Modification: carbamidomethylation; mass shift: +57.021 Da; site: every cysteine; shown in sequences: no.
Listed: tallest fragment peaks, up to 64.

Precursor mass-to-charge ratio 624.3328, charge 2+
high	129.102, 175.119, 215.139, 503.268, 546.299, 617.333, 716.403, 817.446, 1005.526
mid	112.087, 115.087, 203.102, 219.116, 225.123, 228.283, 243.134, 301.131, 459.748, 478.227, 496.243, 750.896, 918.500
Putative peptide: ELSTTVAGKGER (confidence 0.99)
Modified residues: none
Chemical formula: C51H90N16O20
Precursor error: -0.5 ppm
Backbone bonds with an ion: 7 of 11
Protein's organism: Myxococcus xanthus
Precursor neutral mass: 1246.651 Da
Order not fixed by the main ion series: E1-L2, G8-E11
Fragment ions:
- 112.087: R-NH3 immonium
- 175.119: y1
- 203.102: int. TT
- 215.139: a2
- 225.123: b2-H2O
- 243.134: b2
- 459.748: y9^2
- 503.268: y10^2
- 546.299: y5
- 617.333: y6
- 716.403: y7
- 817.446: y8
- 918.500: y9
- 1005.526: y10

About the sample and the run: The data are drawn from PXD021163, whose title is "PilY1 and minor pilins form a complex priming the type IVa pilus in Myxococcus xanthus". Origin (species): Myxococcus xanthus DK 1622. Sample details: strain: DK1622 derivative. Enzyme used for proteolysis: trypsin. Measurements were performed with Q Exactive as the instrument.